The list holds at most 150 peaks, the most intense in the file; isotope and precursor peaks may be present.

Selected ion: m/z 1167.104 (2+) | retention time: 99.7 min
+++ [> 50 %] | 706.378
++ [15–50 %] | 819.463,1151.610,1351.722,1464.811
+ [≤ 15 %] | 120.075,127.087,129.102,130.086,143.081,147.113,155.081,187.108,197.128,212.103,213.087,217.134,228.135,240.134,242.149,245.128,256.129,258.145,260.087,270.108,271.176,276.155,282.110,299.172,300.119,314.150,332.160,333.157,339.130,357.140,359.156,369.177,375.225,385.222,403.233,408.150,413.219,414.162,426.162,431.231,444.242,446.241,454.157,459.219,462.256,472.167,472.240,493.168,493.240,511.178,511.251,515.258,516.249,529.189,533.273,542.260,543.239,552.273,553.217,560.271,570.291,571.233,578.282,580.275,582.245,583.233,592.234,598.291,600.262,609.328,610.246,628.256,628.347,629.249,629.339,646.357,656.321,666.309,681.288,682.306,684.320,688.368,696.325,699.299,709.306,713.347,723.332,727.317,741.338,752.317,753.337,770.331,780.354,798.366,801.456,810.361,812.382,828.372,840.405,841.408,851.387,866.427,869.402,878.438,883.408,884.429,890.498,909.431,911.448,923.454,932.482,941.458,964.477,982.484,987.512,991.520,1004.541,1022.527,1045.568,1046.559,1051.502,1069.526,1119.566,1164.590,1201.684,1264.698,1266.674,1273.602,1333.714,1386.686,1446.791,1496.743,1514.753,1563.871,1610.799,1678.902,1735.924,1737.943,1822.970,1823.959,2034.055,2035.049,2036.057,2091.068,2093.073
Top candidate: AAVGPDSGDVISIFNALPFSVEK
Assignment confidence: 0.99
Modifications: none; Molecular formula: C106H165N25O34; Theoretical neutral mass: 2332.1951 Da; Matched intensity: 73%; Backbone bonds with an ion: 20 of 22; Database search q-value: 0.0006; Protein's organism: Candidatus Methylomirabilis; Order not fixed by the main ion series: P5-D6
Peaks accounted for: 147.113 y1 | 276.155 y2 | 375.225 y3 | 462.256 y4 | 609.328 y5 | 706.378 y6 | 819.463 y7 | 890.498 y8 | 1004.541 y9 | 1151.610 y10 | 1264.698 y11 | 1351.722 y12 | 1464.811 y13 | 1563.871 y14 | 1678.902 y15 | 1735.924 y16 | 1822.970 y17 | 143.081 b2 | 242.149 b3 | 299.172 b4 | 511.251 b6 | 770.331 b9 | 869.402 b10 | 982.484 b11 | 1069.526 b12 | 1514.753 b16 | 129.102 y1-18 | 130.086 y1-17 | 258.145 y2-18 | 444.242 y4-18 | 688.368 y6-18 | 801.456 y7-18 | 987.512 y9-17 | 1333.714 y12-18 | 1446.791 y13-18 | 493.240 b6-18 | 580.275 b7-18 | 752.317 b9-18 | 851.387 b10-18 | 964.477 b11-18 | 1051.502 b12-18 | 1164.590 b13-18 | 1496.743 b16-18 | 1610.799 b17-17 | 271.176 a4 | 841.408 a10 | 127.087 int(GP-28) | 155.081 int(GP) | 187.108 int(SV) | 213.087 int(PD) | 217.134 int(PF-28) | 228.135 int(AVG) | 245.128 int(PF) | 260.087 int(DSG) | 270.108 int(GPD) | 282.110 int(PDS-18) | 300.119 int(PDS) | 314.150 int(PFS-18) | 332.160 int(PFS) | 333.157 int(FNA) | 357.140 int(GPDS) | 359.156 int(SGDV) | 369.177 int(VGPD) | 431.231 int(PFSV) | 446.241 int(IFNA) | 472.167 int(PDSGD) | 560.271 int(PFSVE) | 571.233 int(PDSGDV) | 1823.959 y17 isotope

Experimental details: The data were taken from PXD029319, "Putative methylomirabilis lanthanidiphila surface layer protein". The sample comes from Candidatus Methylomirabilis lanthanidiphila. Sample details: material: enriched S-layer patches from bioreactor enrichment culture; medium: nitrite mineral medium with methane; extract: S-layer enrichment (SDS boiling, ultracentrifugation). Enzyme used for proteolysis: trypsin. Instrument | Q Exactive.